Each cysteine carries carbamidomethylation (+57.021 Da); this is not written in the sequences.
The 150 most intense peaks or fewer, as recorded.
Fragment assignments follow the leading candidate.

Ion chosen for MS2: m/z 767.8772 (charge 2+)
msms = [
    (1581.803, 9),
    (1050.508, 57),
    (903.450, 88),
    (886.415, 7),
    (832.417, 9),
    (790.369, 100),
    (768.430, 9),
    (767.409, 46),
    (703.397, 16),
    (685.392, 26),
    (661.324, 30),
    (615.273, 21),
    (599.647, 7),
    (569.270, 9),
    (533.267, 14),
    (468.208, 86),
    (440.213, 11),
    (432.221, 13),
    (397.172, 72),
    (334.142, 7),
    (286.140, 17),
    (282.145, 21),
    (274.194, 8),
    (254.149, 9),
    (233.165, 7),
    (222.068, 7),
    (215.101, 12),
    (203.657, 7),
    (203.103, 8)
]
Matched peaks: y(3) +QER (432.221) | y(4) +T (533.267) | y(5) +Q (661.324) | y(6) +E (790.369) | y(7) +I (903.450) | y(8) +F (1050.508) | y(7)-NH3 (886.415) | b(3)-NH3 (282.145) | b(4)-NH3 (397.172) | b(5)-NH3 (468.208) | b(6)-NH3 (615.273) | VD internal (215.101) | AVD internal (286.140)
What it could be: {"QAVDAFIEQTQER": 0.99}
Modifications: none | Calculated mass: 1533.7423 Da | Mass error: -1.6 ppm | Matched intensity: 73% | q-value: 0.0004 | From protein: Argininosuccinate synthase (argG, B1XN65) | Residues: 324-336 | Observed mass: 1533.740 Da

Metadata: The study covers Synechococcus sp. and Picosynechococcus sp. PCC 7002. APEX2 proximity labelling was used to map the thylakoid lumen proteome of the cyanobacterium Synechococcus sp. PCC 7002. Biotinylated proteins from cells expressing lumen-targeted PsbU-APEX2 were compared with those from cells expressing cytoplasmic GFP-APEX2 (two independent samples each) by label-free proteomics. The sample: strain: PCC 7002; material: cells; medium: A+ medium, 37 °C, continuous light; treatment: biotin-phenol 2.5 mM 30 min then H2O2 10 mM 1 min (APEX2 labelling); extract: streptavidin enrichment of biotinylated proteins, on-bead trypsin digest. Protease: trypsin. The peptides were measured on Q Exactive HF-X. Fragment m/z values are singly charged equivalents where a charge could be assigned, and as recorded otherwise.